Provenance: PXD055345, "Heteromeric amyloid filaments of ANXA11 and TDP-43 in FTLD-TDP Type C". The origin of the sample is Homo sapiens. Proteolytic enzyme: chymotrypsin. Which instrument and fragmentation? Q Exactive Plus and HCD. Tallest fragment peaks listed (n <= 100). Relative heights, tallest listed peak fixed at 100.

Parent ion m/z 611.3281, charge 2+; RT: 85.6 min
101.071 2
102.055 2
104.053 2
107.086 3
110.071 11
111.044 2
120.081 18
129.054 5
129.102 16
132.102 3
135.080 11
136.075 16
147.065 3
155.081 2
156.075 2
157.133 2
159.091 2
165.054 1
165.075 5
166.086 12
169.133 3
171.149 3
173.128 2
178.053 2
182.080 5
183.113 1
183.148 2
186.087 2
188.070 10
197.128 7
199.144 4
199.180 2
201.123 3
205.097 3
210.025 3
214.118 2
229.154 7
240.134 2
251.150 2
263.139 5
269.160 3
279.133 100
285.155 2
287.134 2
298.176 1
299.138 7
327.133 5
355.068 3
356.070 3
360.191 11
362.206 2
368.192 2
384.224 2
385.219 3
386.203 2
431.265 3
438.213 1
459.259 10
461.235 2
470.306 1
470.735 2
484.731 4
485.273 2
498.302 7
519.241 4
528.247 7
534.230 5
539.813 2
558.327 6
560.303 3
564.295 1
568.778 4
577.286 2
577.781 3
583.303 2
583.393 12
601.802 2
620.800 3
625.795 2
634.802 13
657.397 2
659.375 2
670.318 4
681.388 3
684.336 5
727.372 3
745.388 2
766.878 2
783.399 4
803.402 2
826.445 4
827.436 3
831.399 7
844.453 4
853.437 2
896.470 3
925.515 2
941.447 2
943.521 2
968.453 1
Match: VVGQTPVYVPY
Match probability: 0.99
PTMs: none | Elemental formula: C59H88N12O16 | Error: -2.0 ppm | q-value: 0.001 | From protein: Neurofascin (NFASC, O94856) | Taxon: Homo sapiens | Stretches of unproven order: G3-Q4, P6-V7
Marked peaks: y1 +Y at 182.080, y2 +P at 279.133, b2 +VV at 199.144, b4 +GQ at 384.224, b5 +T at 485.273, b7 +PV at 681.388, b8 +Y at 844.453, b9 +V at 943.521, y3-H2O at 360.191, b8-H2O at 826.445, b9-H2O at 925.515, a2 at 171.149, int(VGQ) at 285.155, int(GQT) at 287.134, int(TPV) at 298.176, int(VYV) at 362.206, int(VGQT) at 386.203, int(PVYV) at 459.259, int(TPVY) at 461.235, Q immonium at 101.071, Y immonium at 136.075